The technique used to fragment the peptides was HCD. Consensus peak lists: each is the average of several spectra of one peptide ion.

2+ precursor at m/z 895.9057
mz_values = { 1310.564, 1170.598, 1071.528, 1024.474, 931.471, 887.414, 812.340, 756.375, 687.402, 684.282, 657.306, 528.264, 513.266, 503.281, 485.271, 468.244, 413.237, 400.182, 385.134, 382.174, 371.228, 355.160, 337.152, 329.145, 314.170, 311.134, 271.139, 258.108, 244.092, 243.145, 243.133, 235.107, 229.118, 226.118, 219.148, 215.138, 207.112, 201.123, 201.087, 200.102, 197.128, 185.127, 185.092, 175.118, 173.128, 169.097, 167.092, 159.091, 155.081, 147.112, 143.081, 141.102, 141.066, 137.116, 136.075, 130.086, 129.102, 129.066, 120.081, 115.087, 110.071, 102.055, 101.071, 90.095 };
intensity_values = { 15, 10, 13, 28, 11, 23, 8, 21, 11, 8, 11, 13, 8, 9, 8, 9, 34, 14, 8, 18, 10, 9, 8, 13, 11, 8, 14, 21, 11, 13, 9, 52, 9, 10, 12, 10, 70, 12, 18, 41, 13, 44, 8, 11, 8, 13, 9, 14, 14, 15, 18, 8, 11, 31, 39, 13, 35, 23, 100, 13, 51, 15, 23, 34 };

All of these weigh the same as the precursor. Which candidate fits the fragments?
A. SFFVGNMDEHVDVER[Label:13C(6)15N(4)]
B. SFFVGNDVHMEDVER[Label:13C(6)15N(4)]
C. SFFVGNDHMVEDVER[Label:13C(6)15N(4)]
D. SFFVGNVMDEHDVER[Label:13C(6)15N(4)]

Answer: C

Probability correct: 99%
Matched peaks: 102.055 [E immonium]; 110.071 [H immonium]; 120.081 [F immonium]; 185.127 [y1]; 201.123 [int. VE-28]; 207.112 [a2]; 229.118 [int. VE]; 235.107 [b2]; 271.139 [int. VGN]; 314.170 [y2]; 382.174 [b3]; 413.237 [y3]; 528.264 [y4]; 657.306 [y5]; 756.375 [y6]; 887.414 [y7]; 1024.474 [y8]; 1310.564 [y11]